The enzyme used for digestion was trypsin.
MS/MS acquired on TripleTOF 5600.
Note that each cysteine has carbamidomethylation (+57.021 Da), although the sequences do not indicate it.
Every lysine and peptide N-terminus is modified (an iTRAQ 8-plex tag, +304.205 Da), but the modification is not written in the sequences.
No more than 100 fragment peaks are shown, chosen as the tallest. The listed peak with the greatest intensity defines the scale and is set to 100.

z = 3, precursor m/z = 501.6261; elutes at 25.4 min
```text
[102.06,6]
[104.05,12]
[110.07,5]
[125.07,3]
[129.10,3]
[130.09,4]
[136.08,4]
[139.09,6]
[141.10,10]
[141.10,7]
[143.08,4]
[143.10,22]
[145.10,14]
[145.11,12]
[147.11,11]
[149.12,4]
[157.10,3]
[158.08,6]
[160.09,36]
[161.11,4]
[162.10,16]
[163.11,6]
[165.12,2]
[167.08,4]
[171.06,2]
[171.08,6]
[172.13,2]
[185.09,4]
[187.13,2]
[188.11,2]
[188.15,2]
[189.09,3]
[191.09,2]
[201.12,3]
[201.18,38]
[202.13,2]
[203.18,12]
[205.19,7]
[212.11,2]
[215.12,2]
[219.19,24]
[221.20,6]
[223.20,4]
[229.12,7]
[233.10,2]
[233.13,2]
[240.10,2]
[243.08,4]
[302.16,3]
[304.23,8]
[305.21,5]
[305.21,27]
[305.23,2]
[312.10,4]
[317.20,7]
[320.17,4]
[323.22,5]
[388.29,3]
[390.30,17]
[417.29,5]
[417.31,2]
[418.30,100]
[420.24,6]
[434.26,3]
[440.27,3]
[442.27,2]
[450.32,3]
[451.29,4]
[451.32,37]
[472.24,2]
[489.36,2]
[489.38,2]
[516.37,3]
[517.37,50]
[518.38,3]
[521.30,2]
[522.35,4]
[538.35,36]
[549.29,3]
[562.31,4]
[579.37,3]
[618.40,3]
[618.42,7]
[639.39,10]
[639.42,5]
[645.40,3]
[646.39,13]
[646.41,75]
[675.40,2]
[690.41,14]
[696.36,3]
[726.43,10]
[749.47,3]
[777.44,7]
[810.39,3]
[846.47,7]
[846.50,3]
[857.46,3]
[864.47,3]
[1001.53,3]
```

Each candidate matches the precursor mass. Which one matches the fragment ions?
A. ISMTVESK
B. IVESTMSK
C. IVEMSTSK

C
Matching the b and y ions to the spectrum gives 4 for A, 6 for B and 10 for C.

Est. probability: 99%
Ion assignments: 104.05 is imm M, 171.08 is internal ST-H2O, 189.09 is internal ST, 201.12 is internal VE-CO, 229.12 is internal VE, 305.21 is tag ion, 390.30 is a(1), 418.30 is b(1), 420.24 is y(5)-H2O++, 451.32 is y(1), 489.36 is a(2), 517.37 is b(2), 538.35 is y(2), 618.42 is a(3), 639.39 is y(3), 646.41 is b(3), 726.43 is y(4), 777.44 is b(4), 846.47 is b(5)-H2O, 857.46 is y(5), 864.47 is b(5)